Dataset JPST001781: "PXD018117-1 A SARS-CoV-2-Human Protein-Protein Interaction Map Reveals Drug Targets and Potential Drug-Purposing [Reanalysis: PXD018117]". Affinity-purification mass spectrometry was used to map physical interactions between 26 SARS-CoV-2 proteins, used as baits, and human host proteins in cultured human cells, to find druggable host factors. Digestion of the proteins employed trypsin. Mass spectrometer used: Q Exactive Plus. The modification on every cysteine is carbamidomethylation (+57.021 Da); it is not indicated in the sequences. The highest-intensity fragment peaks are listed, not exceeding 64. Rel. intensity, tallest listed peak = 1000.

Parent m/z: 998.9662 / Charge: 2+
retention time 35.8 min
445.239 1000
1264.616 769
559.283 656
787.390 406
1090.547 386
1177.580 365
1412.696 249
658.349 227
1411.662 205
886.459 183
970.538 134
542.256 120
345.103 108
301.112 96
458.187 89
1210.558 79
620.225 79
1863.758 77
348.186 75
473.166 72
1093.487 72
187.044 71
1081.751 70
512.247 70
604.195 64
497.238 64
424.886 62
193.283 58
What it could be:
1) IGDGDQFSSGFVEVNPNSK (confidence 0.99)
Modifications: none; Theoretical neutral mass: 1995.9174 Da; Matched intensity: 76%; Observed mass: 1995.918 Da
Fragment ions: 301.112 -> GDQ internal | 345.103 -> GDGD internal | 348.186 -> y3 | 445.239 -> y4 | 458.187 -> b5 | 542.256 -> y5-NH3 | 559.283 -> y5 | 658.349 -> y6 | 787.390 -> y7 | 886.459 -> y8 | 1090.547 -> y10 | 1177.580 -> y11 | 1264.616 -> y12